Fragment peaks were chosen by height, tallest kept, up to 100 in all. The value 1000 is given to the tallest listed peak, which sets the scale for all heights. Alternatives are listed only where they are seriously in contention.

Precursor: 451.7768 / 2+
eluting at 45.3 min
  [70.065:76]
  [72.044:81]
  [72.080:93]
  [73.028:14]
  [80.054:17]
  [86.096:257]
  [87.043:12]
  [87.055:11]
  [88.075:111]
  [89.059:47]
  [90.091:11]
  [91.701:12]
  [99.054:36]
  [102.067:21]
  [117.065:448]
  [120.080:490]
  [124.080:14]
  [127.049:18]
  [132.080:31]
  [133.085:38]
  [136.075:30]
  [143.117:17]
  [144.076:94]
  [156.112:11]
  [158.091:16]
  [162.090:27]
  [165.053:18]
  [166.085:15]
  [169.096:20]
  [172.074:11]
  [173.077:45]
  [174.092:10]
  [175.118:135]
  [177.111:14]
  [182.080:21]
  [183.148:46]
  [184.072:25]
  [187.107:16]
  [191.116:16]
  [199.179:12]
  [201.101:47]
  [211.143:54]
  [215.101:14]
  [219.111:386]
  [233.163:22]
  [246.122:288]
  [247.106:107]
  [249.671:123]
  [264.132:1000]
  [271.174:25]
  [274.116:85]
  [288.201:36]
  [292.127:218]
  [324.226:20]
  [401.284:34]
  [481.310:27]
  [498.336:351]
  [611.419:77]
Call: [+57.0215]-SFLPLLR (0.75)
Precursor neutral mass: 901.539 Da
Fragment annotation:
m/z 175.118: y(1) +R
m/z 288.201: y(2) +L
m/z 401.284: y(3) +L
m/z 498.336: y(4) +P
m/z 249.671: y(4)++
m/z 611.419: y(5) +L
m/z 292.127: b(2) +[+57.0215]-SF
m/z 158.091: y(1)-NH3
m/z 271.174: y(2)-NH3
m/z 481.310: y(4)-NH3
m/z 274.116: b(2)-H2O
m/z 117.065: a(1)
m/z 264.132: a(2)
m/z 183.148: internal LP-CO
m/z 211.143: internal LP
m/z 324.226: internal LPL
m/z 70.065: P immonium
m/z 86.096: L/I immonium
m/z 120.080: F immonium

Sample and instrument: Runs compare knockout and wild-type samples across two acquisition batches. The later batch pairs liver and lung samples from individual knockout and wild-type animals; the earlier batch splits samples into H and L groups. The digesting enzyme was trypsin. Acquired with HCD fragmentation.